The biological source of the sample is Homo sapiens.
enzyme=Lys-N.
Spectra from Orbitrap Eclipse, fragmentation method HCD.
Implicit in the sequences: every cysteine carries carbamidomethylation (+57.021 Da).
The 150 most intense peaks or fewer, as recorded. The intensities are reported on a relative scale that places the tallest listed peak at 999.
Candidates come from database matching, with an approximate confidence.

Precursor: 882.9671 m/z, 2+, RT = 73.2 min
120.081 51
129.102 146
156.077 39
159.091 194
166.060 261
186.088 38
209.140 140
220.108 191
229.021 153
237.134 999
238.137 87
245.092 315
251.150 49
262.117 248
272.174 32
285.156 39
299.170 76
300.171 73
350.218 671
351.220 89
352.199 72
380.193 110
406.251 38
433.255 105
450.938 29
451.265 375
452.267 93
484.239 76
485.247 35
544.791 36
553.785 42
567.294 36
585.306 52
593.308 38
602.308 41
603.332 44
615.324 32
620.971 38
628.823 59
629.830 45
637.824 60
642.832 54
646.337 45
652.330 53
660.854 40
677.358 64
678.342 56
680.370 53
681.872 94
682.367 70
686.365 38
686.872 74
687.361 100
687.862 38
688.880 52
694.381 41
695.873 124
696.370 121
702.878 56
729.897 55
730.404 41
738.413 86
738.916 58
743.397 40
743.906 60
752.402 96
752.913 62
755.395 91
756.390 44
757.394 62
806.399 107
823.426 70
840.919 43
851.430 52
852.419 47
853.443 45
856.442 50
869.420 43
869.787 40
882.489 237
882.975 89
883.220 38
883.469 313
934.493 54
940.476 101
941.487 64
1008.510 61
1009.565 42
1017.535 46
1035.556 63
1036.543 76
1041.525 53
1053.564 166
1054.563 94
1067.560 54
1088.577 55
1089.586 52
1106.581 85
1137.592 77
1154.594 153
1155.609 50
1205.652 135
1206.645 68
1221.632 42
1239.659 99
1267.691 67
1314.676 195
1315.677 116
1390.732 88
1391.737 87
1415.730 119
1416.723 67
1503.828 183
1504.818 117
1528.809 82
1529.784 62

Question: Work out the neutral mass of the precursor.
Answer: Using (m/z − 1.00728) × 2, the mass is 1763.920 Da.

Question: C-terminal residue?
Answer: G, glycine.

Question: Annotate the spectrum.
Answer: [(159.091, "Imm-W"), (186.088, "int NA"), (209.140, "a2"), (237.134, "b2"), (238.137, "b2 13C"), (251.150, "int HL"), (262.117, "y2"), (272.174, "int LW-CO"), (285.156, "int AVN"), (299.170, "int NAL"), (300.171, "int LW"), (350.218, "b3"), (351.220, "b3 13C"), (352.199, "int HLT"), (433.255, "b4-H2O"), (451.265, "b4"), (452.267, "b4 13C"), (484.239, "int PEEK"), (485.247, "int NALW"), (544.791, "y10 2+"), (553.785, "b10 2+"), (603.332, "b11 2+"), (677.358, "b6"), (686.872, "b13-H2O 2+"), (687.361, "b13-NH3 2+"), (687.862, "b13-NH3 2+ 13C"), (695.873, "b13 2+"), (696.370, "b13 2+ 13C"), (743.397, "b14-H2O 2+"), (743.906, "b14-NH3 2+"), (752.402, "b14 2+"), (806.399, "b7"), (934.493, "b8"), (1017.535, "b9-H2O"), (1035.556, "b9"), (1088.577, "y10"), (1089.586, "y10 13C"), (1106.581, "b10"), (1205.652, "b11"), (1206.645, "b11 13C"), (1314.676, "y12"), (1315.677, "y12 13C"), (1390.732, "b13"), (1391.737, "b13 13C"), (1415.730, "y13"), (1416.723, "y13 13C"), (1503.828, "b14"), (1504.818, "b14 13C"), (1528.809, "y14")]

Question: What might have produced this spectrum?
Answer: VHLTPEEKTAVNALWG (very strong)